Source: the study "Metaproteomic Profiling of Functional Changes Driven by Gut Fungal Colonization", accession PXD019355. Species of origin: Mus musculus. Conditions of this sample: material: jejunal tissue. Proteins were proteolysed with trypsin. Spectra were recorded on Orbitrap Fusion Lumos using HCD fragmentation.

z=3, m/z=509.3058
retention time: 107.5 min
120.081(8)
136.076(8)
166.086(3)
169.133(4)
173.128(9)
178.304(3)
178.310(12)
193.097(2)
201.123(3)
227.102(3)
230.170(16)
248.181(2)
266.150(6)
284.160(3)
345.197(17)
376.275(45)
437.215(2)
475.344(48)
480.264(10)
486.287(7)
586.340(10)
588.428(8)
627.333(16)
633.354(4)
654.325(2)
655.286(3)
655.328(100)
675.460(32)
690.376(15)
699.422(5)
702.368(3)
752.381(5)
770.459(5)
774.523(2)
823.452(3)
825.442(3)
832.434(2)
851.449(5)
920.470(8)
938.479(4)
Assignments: 376.275 y1 +K(+229.16) | 475.344 y2 +V | 588.428 y3 +L | 675.460 y4 +S | 774.523 y5 +V | 345.197 b1 +(+229.16)-D | 655.328 b3 +YF | 752.381 b4 +P | 851.449 b5 +V | 938.479 b6 +S | 920.470 b6-H2O | 480.264 a2 | 627.333 a3 | 823.452 a5 | 173.128 int. SL-CO | 201.123 int. SL | 266.150 int. PVS-H2O | 284.160 int. PVS | 120.081 F immonium | 136.076 Y immonium | 230.170 cleaved tag
Top candidate: (+229.16)-DYFPVSLVK(+229.16), 99%
Modified residues: a TMT 6/10/11-plex tag on the N-terminus and a TMT 6/10/11-plex tag on K9
Molecular formula: C68[13C]8H118N12[15N]2O18
Mass error: -0.1 ppm
Explained intensity: 80%
Neutral mass: 1524.896 Da